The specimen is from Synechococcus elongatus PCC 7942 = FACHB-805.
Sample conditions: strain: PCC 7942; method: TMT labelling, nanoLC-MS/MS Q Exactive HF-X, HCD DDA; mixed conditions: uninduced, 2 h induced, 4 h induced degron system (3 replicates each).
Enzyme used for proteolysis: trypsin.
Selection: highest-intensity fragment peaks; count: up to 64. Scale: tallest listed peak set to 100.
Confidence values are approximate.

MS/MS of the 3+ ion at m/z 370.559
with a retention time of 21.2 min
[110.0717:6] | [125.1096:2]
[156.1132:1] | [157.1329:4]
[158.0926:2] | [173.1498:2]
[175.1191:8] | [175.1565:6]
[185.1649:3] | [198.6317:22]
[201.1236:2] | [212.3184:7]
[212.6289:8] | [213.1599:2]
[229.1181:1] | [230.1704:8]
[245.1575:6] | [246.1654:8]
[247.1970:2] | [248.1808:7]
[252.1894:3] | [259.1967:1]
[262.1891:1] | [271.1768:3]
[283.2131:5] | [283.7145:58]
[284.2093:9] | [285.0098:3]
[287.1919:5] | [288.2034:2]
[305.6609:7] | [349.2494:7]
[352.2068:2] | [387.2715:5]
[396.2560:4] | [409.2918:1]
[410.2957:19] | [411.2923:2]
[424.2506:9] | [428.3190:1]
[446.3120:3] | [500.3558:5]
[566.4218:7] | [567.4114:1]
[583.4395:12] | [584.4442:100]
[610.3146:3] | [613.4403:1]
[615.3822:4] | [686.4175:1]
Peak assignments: 110.07 is immonium H, 158.09 is y1-NH3, 175.12 is y1, 212.63 is b2^2, 230.17 is intact tag, 259.20 is a1, 271.18 is y2-NH3, 287.19 is b1, 288.20 is y2, 305.66 is b4^2, 387.27 is y3, 396.26 is a2, 424.25 is b2, 500.36 is y4, 610.31 is b4, 615.38 is y5, 686.42 is y6
Ranked matches:
1. [+229.1629]-GHADIVIR	99%
Molecular formula: C46[13C]4H85N14[15N]O13
Theoretical neutral mass: 1108.6556 Da
Explained intensity: 21%
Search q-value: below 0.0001
Observed mass: 1108.655 Da
Order not fixed by the main ion series: none